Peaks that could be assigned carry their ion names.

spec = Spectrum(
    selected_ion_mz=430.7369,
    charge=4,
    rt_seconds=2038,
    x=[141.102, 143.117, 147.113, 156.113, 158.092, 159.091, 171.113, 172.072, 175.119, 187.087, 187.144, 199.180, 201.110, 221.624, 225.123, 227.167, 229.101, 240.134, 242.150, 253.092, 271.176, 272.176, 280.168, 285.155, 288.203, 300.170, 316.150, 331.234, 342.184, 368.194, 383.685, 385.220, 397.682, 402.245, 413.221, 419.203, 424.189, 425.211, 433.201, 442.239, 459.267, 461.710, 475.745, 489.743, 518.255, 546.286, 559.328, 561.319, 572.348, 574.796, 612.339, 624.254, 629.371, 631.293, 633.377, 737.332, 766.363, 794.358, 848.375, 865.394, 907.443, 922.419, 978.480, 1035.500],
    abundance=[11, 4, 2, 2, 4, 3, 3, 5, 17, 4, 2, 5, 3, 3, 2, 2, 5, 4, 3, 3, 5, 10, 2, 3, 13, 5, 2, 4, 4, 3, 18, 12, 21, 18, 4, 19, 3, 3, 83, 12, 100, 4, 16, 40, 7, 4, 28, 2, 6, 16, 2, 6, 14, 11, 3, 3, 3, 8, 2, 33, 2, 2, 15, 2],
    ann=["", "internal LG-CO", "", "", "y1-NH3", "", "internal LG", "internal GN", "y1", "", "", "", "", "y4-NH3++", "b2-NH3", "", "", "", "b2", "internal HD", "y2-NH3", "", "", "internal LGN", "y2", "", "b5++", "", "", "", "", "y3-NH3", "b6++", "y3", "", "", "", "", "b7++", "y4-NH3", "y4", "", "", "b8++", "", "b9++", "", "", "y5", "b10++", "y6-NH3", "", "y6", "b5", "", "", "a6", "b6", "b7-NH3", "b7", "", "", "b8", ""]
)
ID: LQHDHYALLGLGNLR
Reliability: 0.99
Runners-up: none in contention
PTMs: none; Formula: C77H122N24O21; Calculated mass: 1718.9216 Da; Precursor mass error: -1.8 ppm; Share of listed intensity explained: 71%; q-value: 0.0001; Precursor neutral mass: 1718.918 Da; Residues the ladder does not order: L1-Q2, H3-H5

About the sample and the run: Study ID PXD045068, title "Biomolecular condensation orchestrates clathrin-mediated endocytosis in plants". The sample was sourced from Arabidopsis thaliana. Recorded for this sample: strain: PSB-D; material: cell suspension culture. Peptides were generated by digestion with trypsin. Instrument of acquisition: Q Exactive.